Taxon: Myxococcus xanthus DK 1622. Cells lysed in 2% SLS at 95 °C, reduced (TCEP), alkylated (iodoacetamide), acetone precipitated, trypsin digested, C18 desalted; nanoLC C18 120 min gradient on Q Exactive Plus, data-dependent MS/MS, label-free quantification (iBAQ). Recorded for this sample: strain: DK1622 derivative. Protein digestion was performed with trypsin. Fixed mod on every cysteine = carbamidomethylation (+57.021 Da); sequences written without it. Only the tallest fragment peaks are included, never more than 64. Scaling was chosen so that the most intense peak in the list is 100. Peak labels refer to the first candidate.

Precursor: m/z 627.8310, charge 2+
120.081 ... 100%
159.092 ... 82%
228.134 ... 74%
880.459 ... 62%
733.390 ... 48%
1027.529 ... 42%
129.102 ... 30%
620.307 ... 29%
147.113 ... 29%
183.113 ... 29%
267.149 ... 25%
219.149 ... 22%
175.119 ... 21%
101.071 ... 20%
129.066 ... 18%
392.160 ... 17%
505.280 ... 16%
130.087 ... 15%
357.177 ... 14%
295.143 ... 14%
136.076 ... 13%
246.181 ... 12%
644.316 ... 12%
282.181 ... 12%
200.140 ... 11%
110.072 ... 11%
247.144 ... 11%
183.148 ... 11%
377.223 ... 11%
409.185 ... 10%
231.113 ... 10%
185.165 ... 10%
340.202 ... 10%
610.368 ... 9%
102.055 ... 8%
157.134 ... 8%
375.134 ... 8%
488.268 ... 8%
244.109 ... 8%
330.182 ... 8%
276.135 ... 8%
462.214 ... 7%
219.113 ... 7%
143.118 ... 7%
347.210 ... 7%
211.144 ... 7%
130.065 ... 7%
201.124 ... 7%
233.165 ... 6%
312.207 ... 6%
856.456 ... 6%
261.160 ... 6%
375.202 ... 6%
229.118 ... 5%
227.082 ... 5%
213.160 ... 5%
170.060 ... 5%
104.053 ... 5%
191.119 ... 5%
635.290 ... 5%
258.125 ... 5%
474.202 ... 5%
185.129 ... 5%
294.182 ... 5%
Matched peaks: 147.113 [y1+ +K]; 246.181 [y2+ +V]; 377.223 [y3+ +M]; 505.280 [y4+ +Q]; 620.307 [y5+ +D]; 733.390 [y6+ +L]; 880.459 [y7+ +F]; 1027.529 [y8+ +F]; 129.066 [b2+ +GA]; 228.134 [b3+ +V]; 375.202 [b4+ +F]; 129.102 [y1-H2O+]; 130.087 [y1-NH3+]; 101.071 [a2+]; 200.140 [a3+]; 347.210 [a4+]; 201.124 [internal LD-CO]; 219.149 [internal VF-CO]; 229.118 [internal LD]; 233.165 [internal FL-CO]; 247.144 [internal VF]; 261.160 [internal FL]; 267.149 [internal FF-CO]; 295.143 [internal FF]; 357.177 [internal LDQ]; 375.134 [internal DQM]; 474.202 [internal DQMV]; 104.053 [M immonium]; 120.081 [F immonium]
Best hit: GAVFFLDQMVK
Probability correct: 99%
Other possibilities: none in contention
Mods: none; Molecular formula: C59H91N13O15S; Bond coverage: 9 of 10; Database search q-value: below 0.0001; Protein: Peptidase, M16 (Pitrilysin) family (MXAN_2091, Q1DAK3); Position in protein: 391-401; Taxon: Myxococcus xanthus; Neutral mass: 1253.647 Da; Stretches of unproven order: G1-A2